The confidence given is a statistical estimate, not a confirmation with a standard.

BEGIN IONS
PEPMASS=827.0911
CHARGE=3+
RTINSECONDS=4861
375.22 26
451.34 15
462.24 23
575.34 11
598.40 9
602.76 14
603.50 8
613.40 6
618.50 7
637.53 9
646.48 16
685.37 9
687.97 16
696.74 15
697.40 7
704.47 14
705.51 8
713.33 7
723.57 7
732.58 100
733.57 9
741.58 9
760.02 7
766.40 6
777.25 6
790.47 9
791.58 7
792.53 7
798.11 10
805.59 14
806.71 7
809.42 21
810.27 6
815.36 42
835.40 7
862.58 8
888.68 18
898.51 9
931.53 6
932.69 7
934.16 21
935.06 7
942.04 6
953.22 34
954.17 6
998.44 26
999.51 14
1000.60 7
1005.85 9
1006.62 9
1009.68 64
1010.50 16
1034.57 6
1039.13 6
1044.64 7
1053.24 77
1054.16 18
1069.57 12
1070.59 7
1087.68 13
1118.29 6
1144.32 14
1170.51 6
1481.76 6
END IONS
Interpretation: [TMTpro]-VTITADESTSTAYMELSSLR
Confidence: 0.55
Not ruled out: [TMTpro]-VTITADTSTDTAYMELSSLR (0.35)
Different peptides fit this precursor.
Precursor neutral mass: 2478.251 Da
Peak labels for the leading candidate: y3 at 375.22; y4 at 462.24; y5 at 575.34; y6 at 704.47; y7 at 835.40; y8 at 998.44; y9 at 1069.57; y10 at 1170.51; y13²⁺ at 723.57; y17²⁺ at 931.53; b3 at 618.50; b5 at 790.47; b7 at 1034.57; b12 at 1481.76; b12²⁺ at 741.58; b14²⁺ at 888.68; b15²⁺ at 953.22; b16²⁺ at 1009.68; b17²⁺ at 1053.24; b10-H2O²⁺ at 646.48; b12-H2O²⁺ at 732.58; b18-H2O²⁺ at 1087.68; b19-H2O²⁺ at 1144.32; y6+i at 705.51; y8+i at 999.51; y9+i at 1070.59

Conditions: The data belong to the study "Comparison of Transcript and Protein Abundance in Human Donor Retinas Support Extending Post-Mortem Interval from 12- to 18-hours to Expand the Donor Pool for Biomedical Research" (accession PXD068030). Sample organism: Homo sapiens. Experimental condition: material: retina (macular punch inferior to fovea); mixed in multiplex: post-mortem interval 12 h and 18 h, 7 donors; fraction: high pH fraction 22% acetonitrile. Protease for the digest: trypsin. Fragmentation: CID; instrument: Orbitrap Eclipse. Low-resolution MS/MS; allow 0.5 m/z on fragment masses.